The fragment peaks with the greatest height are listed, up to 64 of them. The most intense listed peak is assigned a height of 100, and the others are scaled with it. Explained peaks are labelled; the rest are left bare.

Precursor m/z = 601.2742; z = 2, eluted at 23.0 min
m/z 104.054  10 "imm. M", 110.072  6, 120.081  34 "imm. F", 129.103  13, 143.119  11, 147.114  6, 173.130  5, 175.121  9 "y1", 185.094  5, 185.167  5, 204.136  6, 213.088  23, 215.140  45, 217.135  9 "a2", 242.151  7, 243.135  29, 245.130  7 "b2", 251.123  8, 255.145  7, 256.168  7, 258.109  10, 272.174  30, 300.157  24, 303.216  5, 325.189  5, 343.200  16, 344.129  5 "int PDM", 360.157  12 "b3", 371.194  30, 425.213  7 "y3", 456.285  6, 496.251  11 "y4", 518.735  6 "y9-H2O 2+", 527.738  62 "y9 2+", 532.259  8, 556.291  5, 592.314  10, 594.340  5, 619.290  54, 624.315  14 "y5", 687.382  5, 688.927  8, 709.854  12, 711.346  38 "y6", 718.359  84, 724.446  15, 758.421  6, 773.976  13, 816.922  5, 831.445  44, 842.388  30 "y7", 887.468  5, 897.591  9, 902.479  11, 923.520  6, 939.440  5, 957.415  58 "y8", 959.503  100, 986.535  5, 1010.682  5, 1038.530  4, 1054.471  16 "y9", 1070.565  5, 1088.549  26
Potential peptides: {"FPDMSQAYSR": "almost certain, 99%"}
Elemental formula: C52H76N14O17S
Theoretical neutral mass: 1200.5234 Da
Precursor error: +8.7 ppm
Explained intensity: 30%
Bond coverage: 8 of 9
Protein: Purine nucleoside phosphorylase (C3Y92_14730, A0A4P6HMJ1)
Measured neutral mass: 1200.534 Da

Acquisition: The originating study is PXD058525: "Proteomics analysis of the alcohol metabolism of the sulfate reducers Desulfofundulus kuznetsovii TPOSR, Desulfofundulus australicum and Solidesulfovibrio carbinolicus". Sample details: material: cells; genotype: wild type; treatment: electron donor: ethanol; dose: 20 mM; medium: sulfate basal medium with cobalt and vitamin B12; time: mid-exponential phase. Enzyme: trypsin. Acquisition: HCD on Orbitrap Exploris 480.